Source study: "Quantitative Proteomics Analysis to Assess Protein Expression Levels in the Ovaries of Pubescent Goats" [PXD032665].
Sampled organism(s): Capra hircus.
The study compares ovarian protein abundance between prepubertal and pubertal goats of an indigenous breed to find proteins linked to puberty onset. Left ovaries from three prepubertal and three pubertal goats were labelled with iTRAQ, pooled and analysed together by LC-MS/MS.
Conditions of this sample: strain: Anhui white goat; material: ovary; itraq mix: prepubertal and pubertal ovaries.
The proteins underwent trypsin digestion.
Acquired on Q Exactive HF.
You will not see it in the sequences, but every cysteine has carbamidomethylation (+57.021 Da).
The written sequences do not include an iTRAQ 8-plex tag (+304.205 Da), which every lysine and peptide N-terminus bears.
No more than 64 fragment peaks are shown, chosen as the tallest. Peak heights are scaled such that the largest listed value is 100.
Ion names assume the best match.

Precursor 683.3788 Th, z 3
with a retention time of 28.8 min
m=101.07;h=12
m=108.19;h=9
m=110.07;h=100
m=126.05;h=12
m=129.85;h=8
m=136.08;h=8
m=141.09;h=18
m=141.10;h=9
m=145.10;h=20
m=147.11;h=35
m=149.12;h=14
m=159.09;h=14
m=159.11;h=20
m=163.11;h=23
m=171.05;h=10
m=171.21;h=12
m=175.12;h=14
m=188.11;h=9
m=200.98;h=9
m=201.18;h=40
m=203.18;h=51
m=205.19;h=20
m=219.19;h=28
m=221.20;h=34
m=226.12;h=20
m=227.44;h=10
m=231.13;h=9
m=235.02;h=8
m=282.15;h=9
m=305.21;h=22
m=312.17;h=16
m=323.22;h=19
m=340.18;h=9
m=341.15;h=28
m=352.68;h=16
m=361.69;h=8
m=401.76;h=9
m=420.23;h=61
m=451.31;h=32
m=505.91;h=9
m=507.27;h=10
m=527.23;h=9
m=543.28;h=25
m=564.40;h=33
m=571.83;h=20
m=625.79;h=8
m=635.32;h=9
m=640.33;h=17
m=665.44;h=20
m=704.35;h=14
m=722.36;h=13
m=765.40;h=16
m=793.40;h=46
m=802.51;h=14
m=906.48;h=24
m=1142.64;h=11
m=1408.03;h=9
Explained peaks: y1 +K at 451.31 | y2 +L at 564.40 | y3 +T at 665.44 | y4 +H at 802.51 | y4^2 at 401.76 | y7 +PQD at 1142.64 | y7^2 at 571.83 | b1 +N(deam) at 420.23 | b2 +S at 507.27 | b3 +Q at 635.32 | b4 +S at 722.36 | b5 +A at 793.40 | b6 +L at 906.48 | b4-18 at 704.35 | a5 at 765.40 | Imm-Q at 101.07 | Imm-H at 110.07 | cleaved tag at 305.21
Interpretation: N(deam)SQSALPQDHTLK (almost certain, 99%)
Calculated monoisotopic mass: 2047.1159 Da
Mass error: -0.7 ppm
Matched intensity: 42%
Bond coverage: 10 of 12
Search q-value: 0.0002
Precursor neutral mass: 2047.115 Da